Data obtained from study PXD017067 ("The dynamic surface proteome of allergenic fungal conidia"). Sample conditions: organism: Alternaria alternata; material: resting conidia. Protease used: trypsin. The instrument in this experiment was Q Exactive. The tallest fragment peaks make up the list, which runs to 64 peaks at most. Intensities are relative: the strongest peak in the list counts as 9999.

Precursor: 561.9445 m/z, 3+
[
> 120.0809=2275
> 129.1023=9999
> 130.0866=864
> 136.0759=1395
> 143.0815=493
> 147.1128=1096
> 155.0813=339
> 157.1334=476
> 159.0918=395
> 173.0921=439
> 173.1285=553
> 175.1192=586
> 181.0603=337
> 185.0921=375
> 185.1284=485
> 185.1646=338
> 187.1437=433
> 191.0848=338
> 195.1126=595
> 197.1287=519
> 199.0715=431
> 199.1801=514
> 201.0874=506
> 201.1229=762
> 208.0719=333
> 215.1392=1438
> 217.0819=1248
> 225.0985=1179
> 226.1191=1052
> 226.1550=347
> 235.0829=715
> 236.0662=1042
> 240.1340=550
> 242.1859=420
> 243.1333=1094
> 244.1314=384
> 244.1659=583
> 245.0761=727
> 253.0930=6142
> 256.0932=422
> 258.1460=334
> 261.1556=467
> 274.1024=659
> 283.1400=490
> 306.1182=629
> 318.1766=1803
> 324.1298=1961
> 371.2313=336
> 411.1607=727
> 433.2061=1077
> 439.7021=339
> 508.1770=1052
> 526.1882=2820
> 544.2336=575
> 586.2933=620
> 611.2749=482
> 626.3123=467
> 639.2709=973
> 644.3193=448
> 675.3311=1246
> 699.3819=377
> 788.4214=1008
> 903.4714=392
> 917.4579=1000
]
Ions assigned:
147.1128 y1 +K
261.1556 y2 +N
318.1766 y3 +G
433.2061 y4 +D
675.3311 y6 +IE
788.4214 y7 +L
917.4579 y8 +E
253.0930 b2 +DH
324.1298 b3 +A
411.1607 b4 +S
526.1882 b5 +D
639.2709 b6 +I
626.3123 b11^2+
129.1023 y1-18
130.0866 y1-17
244.1314 y2-17
544.2336 y5-18
235.0829 b2-18
306.1182 b3-18
508.1770 b5-18
439.7021 b8-18^2+
225.0985 a2
611.2749 a6
215.1392 int(EL-28)
217.0819 int(ED-28)
240.1340 int(KE-18)
242.1859 int(IK)
243.1333 int(EL)
245.0761 int(ED)
256.0932 int(ASD-18)
258.1460 int(KE)
274.1024 int(ASD)
371.2313 int(IKE)
Possible identities:
1. DHASDIKELIEDGNK, probability 99%
Mods: none; Monoisotopic mass: 1682.8111 Da; Precursor error: +0.3 ppm; Backbone bonds with an ion: 12 of 14; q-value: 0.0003